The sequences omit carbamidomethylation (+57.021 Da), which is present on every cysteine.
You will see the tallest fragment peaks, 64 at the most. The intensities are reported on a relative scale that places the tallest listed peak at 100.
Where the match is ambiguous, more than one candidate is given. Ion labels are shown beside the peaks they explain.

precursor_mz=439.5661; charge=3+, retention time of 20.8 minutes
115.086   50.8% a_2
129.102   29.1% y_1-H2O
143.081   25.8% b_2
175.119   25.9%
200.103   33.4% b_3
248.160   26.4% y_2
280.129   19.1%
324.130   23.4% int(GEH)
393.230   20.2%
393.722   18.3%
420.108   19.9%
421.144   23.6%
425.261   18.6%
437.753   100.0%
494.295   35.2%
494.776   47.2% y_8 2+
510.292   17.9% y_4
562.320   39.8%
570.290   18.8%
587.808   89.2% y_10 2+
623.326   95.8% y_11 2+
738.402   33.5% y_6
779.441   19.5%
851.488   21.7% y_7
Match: AAGEHIIDYVTK - almost certain
Theoretical neutral mass: 1315.6772 Da | Share of listed intensity explained: 58% | Cleavages seen: 8 of 11 | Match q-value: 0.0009 | Order taken from the database: I7-D8, Y9-V10, T11-K12

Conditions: Conditions of this sample: material: biological traces on historical clothing; extract: SDS-PAGE single band, trypsin digest. The peptides result from digestion with trypsin. The experiment used Orbitrap Astral as its mass spectrometer.